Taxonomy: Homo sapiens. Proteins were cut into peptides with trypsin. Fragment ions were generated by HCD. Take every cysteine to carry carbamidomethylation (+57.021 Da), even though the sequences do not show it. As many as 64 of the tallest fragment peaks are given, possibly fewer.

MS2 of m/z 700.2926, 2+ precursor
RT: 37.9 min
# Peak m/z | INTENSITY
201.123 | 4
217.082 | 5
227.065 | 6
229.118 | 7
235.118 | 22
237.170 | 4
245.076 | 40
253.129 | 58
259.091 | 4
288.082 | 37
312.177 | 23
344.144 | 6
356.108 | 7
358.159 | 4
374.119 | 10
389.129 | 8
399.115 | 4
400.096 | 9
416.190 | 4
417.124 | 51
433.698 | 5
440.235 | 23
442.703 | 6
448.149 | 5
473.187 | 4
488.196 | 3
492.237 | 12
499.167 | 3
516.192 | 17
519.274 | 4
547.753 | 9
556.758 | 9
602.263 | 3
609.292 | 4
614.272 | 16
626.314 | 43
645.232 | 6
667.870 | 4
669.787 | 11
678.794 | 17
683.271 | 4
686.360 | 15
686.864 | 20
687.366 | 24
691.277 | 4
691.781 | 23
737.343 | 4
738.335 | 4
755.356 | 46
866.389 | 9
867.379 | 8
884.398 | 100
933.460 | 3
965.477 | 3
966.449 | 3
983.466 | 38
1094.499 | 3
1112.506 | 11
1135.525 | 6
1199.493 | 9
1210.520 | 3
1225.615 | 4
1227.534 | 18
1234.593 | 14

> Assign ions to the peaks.
312.18: y2+; 440.24: y3+; 626.31: y4+; 755.36: y5+; 884.40: y6+; 442.70: y6++; 983.47: y7+; 492.24: y7++; 1112.51: y8+; 556.76: y8++; 1227.53: y9+; 614.27: y9++; 288.08: b2+; 417.12: b3+; 516.19: b4+; 645.23: b5+; 609.29: y4-NH3+; 737.34: y5-H2O+; 738.34: y5-NH3+; 866.39: y6-H2O+; 867.38: y6-NH3+; 433.70: y6-H2O++; 1094.50: y8-H2O+; 547.75: y8-H2O++; 399.12: b3-H2O+; 389.13: a3+; 488.20: a4+; 691.78: p-NH3++; 201.12: internal EV-CO; 217.08: internal DE-CO; 227.07: internal DE-H2O; 229.12: internal EV; 245.08: internal DE; 259.09: internal EE; 344.14: internal DEV; 358.16: internal EVE; 473.19: internal DEVE

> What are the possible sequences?
(carb)-EDEVEEWQHR
Estimated confidence: firm

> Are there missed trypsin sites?
No site was missed.

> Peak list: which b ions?
b2, b3, b4 and b5.

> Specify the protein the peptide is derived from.
Ezrin (EZR, P15311), residues 439 to 448.

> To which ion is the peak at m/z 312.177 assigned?
m/z 312.177 represents y2+, namely the last 2 residues (HR), charge 1+.